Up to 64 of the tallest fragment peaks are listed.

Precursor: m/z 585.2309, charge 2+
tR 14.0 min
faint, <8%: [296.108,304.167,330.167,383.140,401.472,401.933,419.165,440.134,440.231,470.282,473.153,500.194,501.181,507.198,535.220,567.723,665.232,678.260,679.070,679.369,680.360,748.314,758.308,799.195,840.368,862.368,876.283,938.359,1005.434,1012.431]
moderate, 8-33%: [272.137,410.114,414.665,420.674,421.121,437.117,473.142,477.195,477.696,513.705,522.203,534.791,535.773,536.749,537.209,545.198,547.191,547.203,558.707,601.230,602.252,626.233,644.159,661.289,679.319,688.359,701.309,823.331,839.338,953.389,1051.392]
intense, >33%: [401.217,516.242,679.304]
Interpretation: ESNC(cam)YDPER, almost certain
Modified residues: carbamidomethylation on C4
Monoisotopic mass: 1168.4455 Da
Mass error: +1.5 ppm
Matched intensity: 45%
Bonds covered: 6 of 8
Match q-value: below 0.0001
Source protein: Clathrin heavy chain 1 (CLTC, Q00610)
Protein positions: 750-758
Precursor neutral mass: 1168.447 Da
Explained peaks: 401.217 (y3), 679.304 (y5), 516.242 (y4), 839.338 (y6), 473.142 (b4-H2O), 953.389 (y7), 477.696 (y7++ M+1), 661.289 (y5-H2O), 477.195 (y7++), 304.167 (y2)

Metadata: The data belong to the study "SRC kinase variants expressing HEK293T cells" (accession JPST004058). The specimen is from Homo sapiens. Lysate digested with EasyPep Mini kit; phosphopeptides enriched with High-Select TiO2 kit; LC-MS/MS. Experimental condition: strain: HEK293T; material: cell lysate; extract: TiO2 phosphopeptide enrichment. Digestion of the proteins employed trypsin.